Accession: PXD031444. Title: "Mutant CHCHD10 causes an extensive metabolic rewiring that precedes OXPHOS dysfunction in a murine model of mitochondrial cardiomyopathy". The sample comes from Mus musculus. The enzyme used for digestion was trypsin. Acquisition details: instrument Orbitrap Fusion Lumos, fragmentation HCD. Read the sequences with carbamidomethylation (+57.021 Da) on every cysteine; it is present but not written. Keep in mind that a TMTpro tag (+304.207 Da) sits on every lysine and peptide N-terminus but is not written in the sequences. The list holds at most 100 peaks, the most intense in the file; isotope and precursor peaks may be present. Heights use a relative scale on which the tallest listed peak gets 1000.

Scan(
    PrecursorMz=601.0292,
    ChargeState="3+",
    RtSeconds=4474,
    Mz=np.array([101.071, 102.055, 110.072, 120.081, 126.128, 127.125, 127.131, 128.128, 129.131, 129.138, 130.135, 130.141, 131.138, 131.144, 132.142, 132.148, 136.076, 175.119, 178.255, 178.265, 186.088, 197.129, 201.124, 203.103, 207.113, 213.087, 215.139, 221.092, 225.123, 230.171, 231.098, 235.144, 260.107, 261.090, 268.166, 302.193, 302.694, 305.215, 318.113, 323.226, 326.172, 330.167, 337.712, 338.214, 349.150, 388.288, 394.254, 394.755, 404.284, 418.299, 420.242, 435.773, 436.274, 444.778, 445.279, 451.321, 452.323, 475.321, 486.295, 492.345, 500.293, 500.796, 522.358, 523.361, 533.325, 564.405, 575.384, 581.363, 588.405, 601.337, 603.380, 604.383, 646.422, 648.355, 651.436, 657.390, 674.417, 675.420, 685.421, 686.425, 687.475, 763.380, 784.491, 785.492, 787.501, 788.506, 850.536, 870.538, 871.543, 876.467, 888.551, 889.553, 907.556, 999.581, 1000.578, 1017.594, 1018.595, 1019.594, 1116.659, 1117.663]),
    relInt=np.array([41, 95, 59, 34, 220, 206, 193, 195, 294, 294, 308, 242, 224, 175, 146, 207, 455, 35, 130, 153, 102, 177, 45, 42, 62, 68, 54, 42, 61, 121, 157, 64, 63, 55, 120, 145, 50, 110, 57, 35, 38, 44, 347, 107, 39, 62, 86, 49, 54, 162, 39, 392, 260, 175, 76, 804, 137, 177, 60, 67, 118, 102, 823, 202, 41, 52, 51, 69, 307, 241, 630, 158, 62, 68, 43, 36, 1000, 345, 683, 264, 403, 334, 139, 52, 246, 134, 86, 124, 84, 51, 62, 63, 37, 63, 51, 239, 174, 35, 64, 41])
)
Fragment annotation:
m/z 451.321: y1
m/z 522.358: y2
m/z 685.421: y3
m/z 784.491: y4
m/z 418.299: b1
m/z 475.321: b2
m/z 603.380: b3
m/z 674.417: b4
m/z 787.501: b5
m/z 888.551: b6
m/z 1017.594: b7
m/z 1116.659: b8
m/z 657.390: b4-NH3
m/z 870.538: b6-H2O
m/z 999.581: b7-H2O
m/z 575.384: a3
m/z 646.422: a4
m/z 186.088: internal-GQ
m/z 197.129: internal-LT-H2O
m/z 203.103: internal-TE-CO
m/z 213.087: internal-TE-H2O
m/z 215.139: internal-LT
m/z 231.098: internal-TE
m/z 330.167: internal-TEV
m/z 101.071: immonium Q
m/z 102.055: immonium E
m/z 136.076: immonium Y
m/z 305.215: whole tag
m/z 126.128: reporter
m/z 127.125: reporter
m/z 127.131: reporter
m/z 128.128: reporter
m/z 129.131: reporter
m/z 129.138: reporter
m/z 130.135: reporter
m/z 130.141: reporter
m/z 131.138: reporter
m/z 131.144: reporter
m/z 132.142: reporter
m/z 132.148: reporter
m/z 452.323: y1 13C
m/z 523.361: y2 13C
m/z 604.383: b3 13C
m/z 675.420: b4 13C
m/z 686.425: y3 13C
m/z 785.492: y4 13C
m/z 788.506: b5 13C
m/z 871.543: b6-H2O 13C
m/z 889.553: b6 13C
m/z 1000.578: b7-H2O 13C
m/z 1018.595: b7 13C
m/z 1019.594: b7 13C2
m/z 1117.663: b8 13C
Peptide: LGQALTEVYAK [0.99]
Molecular formula: C70[13C]14H139N15[15N]4O23
Mass error: +0.9 ppm
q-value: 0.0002
Protein: Vigilin (Hdlbp, Q8VDJ3)
Species: Mus musculus
Neutral mass: 1800.066 Da
Residues whose order the peaks leave open: none